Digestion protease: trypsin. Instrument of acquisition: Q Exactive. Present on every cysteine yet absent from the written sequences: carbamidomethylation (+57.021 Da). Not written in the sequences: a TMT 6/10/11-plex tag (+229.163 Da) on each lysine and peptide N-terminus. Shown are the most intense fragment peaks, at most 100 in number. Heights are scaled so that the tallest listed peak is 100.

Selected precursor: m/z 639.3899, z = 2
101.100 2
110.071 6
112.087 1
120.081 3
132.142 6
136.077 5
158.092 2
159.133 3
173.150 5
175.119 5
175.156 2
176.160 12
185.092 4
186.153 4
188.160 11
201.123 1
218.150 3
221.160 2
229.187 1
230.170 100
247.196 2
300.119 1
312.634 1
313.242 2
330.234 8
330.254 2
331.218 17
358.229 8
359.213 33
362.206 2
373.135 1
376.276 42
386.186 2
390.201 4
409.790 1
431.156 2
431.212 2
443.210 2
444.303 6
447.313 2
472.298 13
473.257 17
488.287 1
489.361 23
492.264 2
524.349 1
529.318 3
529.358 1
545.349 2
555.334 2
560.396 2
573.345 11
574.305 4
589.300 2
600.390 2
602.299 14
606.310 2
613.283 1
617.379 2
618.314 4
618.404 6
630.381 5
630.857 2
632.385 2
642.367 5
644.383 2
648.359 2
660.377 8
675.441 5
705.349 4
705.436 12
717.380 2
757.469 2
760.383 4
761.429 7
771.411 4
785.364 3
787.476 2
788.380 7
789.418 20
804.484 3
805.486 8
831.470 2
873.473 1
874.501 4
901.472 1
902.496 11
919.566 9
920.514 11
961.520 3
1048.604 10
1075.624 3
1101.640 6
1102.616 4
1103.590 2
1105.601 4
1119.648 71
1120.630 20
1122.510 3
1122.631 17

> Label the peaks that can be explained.
230.170 tag ion
376.276 y1
359.213 b1
489.361 y2
789.418 b5
331.218 a1
472.298 b2
705.436 y4
902.496 b6
573.345 b3
919.566 y6
660.377 b4
761.429 a5
444.303 a2
618.404 y3
630.381 p-18(2+)
642.367 b4-18
771.411 b5-18
545.349 a3
555.334 b3-18
431.212 int(LTSE)
632.385 a4
600.390 y3-18

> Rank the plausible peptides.
ELTSELK
Estimated confidence: almost certain

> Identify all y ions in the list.
y1, y2, y3, y4 and y6.

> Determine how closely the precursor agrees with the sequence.
Calc. m/z 639.3895, error +0.7 ppm.